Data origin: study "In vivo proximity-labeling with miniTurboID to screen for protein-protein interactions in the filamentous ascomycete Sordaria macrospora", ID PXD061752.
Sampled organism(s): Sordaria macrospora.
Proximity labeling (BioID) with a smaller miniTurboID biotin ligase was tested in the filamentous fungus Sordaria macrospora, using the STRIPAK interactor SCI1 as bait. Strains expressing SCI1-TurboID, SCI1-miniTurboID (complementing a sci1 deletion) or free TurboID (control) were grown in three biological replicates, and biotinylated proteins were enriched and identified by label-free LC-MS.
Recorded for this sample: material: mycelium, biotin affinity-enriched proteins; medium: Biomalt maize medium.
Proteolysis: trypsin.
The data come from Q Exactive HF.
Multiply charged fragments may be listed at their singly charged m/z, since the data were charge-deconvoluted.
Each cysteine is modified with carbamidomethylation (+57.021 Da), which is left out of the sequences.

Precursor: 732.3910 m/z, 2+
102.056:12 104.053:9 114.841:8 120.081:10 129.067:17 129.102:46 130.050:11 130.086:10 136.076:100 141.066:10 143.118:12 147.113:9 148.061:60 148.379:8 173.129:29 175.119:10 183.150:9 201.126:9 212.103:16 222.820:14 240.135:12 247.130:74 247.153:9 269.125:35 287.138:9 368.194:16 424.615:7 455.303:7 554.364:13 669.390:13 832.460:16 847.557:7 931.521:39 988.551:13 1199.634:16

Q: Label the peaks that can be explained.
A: y1 = 148.061, y2 = 247.130, b5 = 455.303, b6 = 554.364, b7 = 669.390, b8 = 832.460, b9 = 931.521, b10 = 988.551, y1-H2O = 130.050, b13-H2O = 1199.634, internal GA = 129.067, internal TV-CO = 173.129, internal TV = 201.126, internal GAGT = 287.138, E immonium = 102.056, Y immonium = 136.076

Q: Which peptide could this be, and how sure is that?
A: KAALAVDYVGAGTVE (0.99)

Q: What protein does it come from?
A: Uncharacterized protein (SMACR_01282, A0A8S8ZXI4), residues 311 to 325.

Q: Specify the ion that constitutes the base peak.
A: Peak m/z 136.076 -> Y immonium: the immonium ion of tyrosine.